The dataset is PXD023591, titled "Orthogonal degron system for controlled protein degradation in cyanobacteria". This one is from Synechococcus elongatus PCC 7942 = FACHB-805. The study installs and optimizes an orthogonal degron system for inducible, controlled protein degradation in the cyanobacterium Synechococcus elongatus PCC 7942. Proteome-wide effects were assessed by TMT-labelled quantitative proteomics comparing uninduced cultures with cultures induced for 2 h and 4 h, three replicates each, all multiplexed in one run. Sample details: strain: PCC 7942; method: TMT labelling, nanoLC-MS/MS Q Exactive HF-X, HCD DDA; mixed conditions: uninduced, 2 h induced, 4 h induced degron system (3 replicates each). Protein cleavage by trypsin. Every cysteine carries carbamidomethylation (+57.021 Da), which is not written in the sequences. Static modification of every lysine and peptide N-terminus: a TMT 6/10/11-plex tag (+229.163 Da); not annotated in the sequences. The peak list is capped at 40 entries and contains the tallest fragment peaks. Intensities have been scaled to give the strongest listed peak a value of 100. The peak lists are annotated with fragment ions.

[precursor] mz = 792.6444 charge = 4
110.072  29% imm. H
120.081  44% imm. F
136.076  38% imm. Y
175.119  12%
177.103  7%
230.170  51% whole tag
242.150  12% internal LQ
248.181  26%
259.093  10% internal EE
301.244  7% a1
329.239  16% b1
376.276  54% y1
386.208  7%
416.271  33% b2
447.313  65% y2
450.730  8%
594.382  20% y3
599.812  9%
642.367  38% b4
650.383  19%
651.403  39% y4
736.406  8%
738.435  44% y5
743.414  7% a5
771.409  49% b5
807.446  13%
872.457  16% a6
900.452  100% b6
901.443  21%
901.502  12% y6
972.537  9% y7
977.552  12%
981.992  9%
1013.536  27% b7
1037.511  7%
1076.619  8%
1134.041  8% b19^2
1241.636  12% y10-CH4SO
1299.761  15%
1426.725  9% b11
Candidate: VSPEEELQGLDIGEHGM(ox)EAYSGFAK [0.99]
Modified residues: oxidation on M17
Chemical formula: C133[13C]8H217N31[15N]2O47S
Explained intensity: 81%
Bond coverage: 14 of 24
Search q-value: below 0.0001
Residues the ladder does not order: P3-E4, Q8-D11, I12-E18
Likely also present: ETYLALGVPGASVAEGVRK (3+, m/z 792.46): 736.406 b4, 807.446 b5, 977.552 b7, 1076.619 b8, 1299.761 y11